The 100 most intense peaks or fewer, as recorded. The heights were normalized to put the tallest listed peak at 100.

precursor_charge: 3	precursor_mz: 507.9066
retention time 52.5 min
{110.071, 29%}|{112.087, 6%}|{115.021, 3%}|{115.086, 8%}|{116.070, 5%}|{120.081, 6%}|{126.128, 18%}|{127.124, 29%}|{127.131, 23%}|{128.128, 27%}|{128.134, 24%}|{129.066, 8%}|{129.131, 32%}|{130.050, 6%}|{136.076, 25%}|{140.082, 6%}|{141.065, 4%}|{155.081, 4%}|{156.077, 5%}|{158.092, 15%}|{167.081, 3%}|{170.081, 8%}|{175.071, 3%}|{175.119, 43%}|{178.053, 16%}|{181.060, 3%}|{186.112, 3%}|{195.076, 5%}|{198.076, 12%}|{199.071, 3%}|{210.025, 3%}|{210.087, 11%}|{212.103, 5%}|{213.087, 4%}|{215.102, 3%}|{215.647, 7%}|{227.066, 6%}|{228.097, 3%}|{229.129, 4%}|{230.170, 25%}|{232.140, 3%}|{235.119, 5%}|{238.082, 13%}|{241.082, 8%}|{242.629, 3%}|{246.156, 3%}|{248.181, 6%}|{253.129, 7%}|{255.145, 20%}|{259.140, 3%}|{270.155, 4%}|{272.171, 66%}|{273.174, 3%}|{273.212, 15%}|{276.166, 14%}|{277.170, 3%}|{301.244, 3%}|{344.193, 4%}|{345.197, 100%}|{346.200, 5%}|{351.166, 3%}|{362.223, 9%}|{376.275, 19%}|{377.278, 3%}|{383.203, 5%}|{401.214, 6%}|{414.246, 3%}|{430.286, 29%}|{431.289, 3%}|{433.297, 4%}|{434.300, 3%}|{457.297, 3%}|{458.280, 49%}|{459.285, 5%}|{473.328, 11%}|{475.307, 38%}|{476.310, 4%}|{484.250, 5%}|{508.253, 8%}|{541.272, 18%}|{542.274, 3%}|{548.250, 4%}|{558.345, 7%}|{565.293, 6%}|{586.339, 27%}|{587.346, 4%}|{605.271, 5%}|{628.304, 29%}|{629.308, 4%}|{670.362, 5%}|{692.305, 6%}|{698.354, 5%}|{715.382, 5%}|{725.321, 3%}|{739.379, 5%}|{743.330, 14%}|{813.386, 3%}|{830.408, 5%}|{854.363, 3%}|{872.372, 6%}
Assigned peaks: y1 +R 175.119 | y2 +P 272.171 | y3 +E 401.214 | y4 +M(ox) 548.250 | y5 +G 605.271 | y6 +S 692.305 | b1 +(tmt)-D 345.197 | b2 +I 458.280 | b3 +Q 586.339 | b4 +E 715.382 | b5 +D 830.408 | y1-NH3 158.092 | y2-NH3 255.145 | y3-H2O 383.203 | y4-CH4SO 484.250 | y5-CH4SO 541.272 | y6-CH4SO 628.304 | y7-CH4SO 743.330 | y8-CH4SO 872.372 | b4-NH3 698.354 | b5-NH3 813.386 | a2 430.286 | a3 558.345 | Imm-R-NH3 112.087 | whole tag 230.170 | tag reporter 126.128 | tag reporter 127.124 | tag reporter 127.131 | tag reporter 128.128 | tag reporter 128.134 | tag reporter 129.131 | y2 13C 273.174 | b1 13C 346.200 | a2 13C 431.289 | b2 13C 459.285 | y5-CH4SO 13C 542.274 | b3 13C 587.346 | y6-CH4SO 13C 629.308
Best hit: (tmt)-DIQEDSGM(ox)EPR
Reliability: very strong
Next best: none
Modified residues: a TMT 6/10/11-plex tag on the N-terminus and oxidation on M8
Molecular formula: C58[13C]4H101N16[15N]O25S
Calculated mass: 1520.6980 Da
Error: -0.0 ppm
Intensity explained: 61%
Backbone bonds with an ion: 10 of 10
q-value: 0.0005
Protein match: CAAX prenyl protease 1 homolog (ZMPSTE24, O75844)
Precursor neutral mass: 1520.698 Da
Stretches of unproven order: none

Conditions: The sample material stems from Homo sapiens. Sample details: strain: KKU-055; material: biliary tract cancer cells; extract: whole proteome. The digest was prepared with trypsin. Acquisition was done on Q Exactive.